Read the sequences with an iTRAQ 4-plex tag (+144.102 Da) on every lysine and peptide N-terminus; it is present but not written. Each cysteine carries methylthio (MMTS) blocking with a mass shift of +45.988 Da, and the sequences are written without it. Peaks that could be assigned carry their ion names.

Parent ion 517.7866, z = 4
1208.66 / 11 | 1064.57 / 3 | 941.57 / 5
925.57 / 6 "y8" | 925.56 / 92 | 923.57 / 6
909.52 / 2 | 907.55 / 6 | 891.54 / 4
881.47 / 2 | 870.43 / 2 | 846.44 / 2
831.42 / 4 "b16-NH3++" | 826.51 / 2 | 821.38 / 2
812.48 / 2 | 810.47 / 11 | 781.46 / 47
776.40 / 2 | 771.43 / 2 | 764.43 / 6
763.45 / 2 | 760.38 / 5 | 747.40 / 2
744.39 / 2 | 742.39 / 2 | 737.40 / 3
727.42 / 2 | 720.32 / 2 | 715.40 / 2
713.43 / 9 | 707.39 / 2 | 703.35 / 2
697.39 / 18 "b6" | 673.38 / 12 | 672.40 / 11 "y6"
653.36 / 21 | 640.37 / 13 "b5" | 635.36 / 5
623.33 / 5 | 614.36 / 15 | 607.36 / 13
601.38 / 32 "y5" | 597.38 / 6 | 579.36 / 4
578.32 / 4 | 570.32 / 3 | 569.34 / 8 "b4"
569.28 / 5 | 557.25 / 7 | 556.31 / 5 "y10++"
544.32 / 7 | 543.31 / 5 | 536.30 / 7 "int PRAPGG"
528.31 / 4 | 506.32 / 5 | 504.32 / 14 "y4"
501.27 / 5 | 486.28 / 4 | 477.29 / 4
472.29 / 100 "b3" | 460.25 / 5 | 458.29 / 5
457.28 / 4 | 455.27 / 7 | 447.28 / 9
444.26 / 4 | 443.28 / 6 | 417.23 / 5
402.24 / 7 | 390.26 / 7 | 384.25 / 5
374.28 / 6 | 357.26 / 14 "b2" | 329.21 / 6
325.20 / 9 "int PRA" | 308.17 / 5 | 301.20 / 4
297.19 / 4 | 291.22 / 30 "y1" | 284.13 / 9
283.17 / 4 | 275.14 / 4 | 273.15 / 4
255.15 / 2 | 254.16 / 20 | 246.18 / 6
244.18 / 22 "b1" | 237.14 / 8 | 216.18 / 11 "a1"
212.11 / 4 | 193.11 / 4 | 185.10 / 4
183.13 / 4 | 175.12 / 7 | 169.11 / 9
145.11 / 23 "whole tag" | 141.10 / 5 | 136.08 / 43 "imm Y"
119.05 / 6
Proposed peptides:
1. VIDPAGYPADPRAPGGVK (confidence 0.99)
PTMs: only the fixed ones
Calculated mass: 2067.1357 Da
Mass error: -8.9 ppm
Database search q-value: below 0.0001
Source protein: Tol-Pal system protein TolB (tolB, B7J3G8)
Position in protein: 70-87
Protein's organism: Acidithiobacillus ferrooxidans

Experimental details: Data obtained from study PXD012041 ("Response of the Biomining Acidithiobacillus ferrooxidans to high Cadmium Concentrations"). Origin (species): Acidithiobacillus ferrooxidans ATCC 53993. The peptides result from digestion with trypsin. MS/MS acquired on TripleTOF 5600.